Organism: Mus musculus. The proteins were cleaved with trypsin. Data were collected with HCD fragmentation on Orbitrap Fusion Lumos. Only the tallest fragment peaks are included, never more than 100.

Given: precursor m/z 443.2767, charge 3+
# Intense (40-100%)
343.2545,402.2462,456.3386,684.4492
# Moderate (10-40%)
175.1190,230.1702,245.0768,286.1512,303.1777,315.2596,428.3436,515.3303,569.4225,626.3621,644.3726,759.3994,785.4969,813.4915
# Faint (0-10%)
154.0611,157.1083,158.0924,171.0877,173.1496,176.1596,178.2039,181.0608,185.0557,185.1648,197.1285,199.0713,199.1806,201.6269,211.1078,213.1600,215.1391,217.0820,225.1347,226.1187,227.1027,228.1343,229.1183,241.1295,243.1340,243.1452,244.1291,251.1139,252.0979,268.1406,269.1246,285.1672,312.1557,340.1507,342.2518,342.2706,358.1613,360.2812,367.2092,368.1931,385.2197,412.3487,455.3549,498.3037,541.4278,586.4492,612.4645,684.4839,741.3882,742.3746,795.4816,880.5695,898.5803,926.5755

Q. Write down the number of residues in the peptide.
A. It contains 9 residues.

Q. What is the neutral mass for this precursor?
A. The value is 1326.808 Da, the product of (m/z − 1.00728) and 3.

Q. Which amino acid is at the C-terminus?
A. R, arginine.

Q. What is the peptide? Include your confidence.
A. [TMT6plex]-IILDELVQR
Assignment confidence: very high

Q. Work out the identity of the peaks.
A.
157.1083 y1-H2O
158.0924 y1-NH3
175.1190 y1
185.1648 internal-LV-CO
201.6269 y3++
213.1600 internal-LV
215.1391 internal-EL-CO
217.0820 internal-DE-CO
228.1343 internal-VQ
229.1183 internal-LD
230.1702 intact tag
243.1340 internal-EL
245.0768 internal-DE
285.1672 y2-H2O
286.1512 y2-NH3
303.1777 y2
315.2596 a1
340.1507 internal-LDE-H2O
343.2545 b1
358.1613 internal-LDE
385.2197 y3-NH3
402.2462 y3
428.3436 a2
456.3386 b2
498.3037 y4-NH3
515.3303 y4
541.4278 a3
569.4225 b3
626.3621 y5-H2O
644.3726 y5
684.4492 b4
741.3882 y6-H2O
742.3746 y6-NH3
759.3994 y6
785.4969 a5
795.4816 b5-H2O
813.4915 b5
898.5803 a6
926.5755 b6

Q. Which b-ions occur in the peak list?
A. b1, b2, b3, b4, b5 and b6.

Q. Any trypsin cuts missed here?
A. Missed sites: 0.

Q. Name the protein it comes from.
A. UDP-glucuronosyltransferase 2B17 (Ugt2b17, P17717), residues 41 to 49; it is shared, with other genes numbering 5.